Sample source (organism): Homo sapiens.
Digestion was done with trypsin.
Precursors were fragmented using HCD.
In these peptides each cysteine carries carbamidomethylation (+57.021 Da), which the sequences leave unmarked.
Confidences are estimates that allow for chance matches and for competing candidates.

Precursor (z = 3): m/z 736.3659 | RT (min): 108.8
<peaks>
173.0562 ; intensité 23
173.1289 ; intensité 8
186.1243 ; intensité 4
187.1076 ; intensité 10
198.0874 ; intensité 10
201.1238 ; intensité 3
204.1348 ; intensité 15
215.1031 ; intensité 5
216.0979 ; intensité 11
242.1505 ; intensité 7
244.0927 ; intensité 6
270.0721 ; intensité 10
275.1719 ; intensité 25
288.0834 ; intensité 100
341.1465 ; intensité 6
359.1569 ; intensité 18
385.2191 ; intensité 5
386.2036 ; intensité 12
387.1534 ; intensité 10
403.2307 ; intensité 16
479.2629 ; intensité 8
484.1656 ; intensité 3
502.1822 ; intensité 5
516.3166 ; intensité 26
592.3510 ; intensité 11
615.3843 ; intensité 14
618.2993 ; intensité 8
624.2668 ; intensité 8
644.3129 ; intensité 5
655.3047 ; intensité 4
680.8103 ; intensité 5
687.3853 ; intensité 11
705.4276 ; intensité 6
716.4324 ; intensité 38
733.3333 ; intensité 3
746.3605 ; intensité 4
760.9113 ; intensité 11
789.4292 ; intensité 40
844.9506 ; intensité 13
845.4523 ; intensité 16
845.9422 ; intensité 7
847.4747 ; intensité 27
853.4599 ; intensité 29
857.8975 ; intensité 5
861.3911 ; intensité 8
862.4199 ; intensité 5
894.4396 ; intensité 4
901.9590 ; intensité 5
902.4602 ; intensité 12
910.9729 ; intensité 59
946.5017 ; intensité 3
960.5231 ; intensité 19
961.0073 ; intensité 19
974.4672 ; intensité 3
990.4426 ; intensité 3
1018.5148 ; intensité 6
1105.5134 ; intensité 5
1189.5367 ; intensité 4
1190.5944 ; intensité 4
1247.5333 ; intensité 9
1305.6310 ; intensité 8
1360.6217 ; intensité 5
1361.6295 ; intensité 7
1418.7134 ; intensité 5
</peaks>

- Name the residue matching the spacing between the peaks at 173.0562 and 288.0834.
  Measured gap 115.0272 versus residue mass 115.0269: a match to aspartate (D).

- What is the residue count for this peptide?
  Residues: 20.

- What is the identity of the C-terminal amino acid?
  K (lysine).

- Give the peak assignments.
  173.0562,b2
173.1289,int TV-CO
186.1243,y2-H2O
187.1076,y2-NH3
201.1238,int TV
204.1348,y2
215.1031,int DV
216.0979,int DQ-CO
242.1505,int QL
244.0927,int DQ
270.0721,b3-H2O
275.1719,y3
288.0834,b3
359.1569,a4
385.2191,y4-H2O
386.2036,y4-NH3
387.1534,b4
403.2307,y4
484.1656,b5-H2O
502.1822,b5
516.3166,y5
615.3843,y6
624.2668,b11 2+
680.8103,b12 2+
687.3853,y12 2+
716.4324,y7
760.9113,y13 2+
789.4292,y14 2+
844.9506,y15-NH3 2+
845.4523,y15-NH3 2+ isotope
847.4747,y8
853.4599,y15 2+
901.9590,y16-H2O 2+
902.4602,y16-NH3 2+
910.9729,y16 2+
1247.5333,b11
1360.6217,b12
1361.6295,b12 isotope

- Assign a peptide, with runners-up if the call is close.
  DGDVDQGFREQLMTVLQAGK, probability 0.99

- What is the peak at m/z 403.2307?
  The peak at m/z 403.2307 comes from y4, that is, the last 4 residues (QAGK), charge 1+.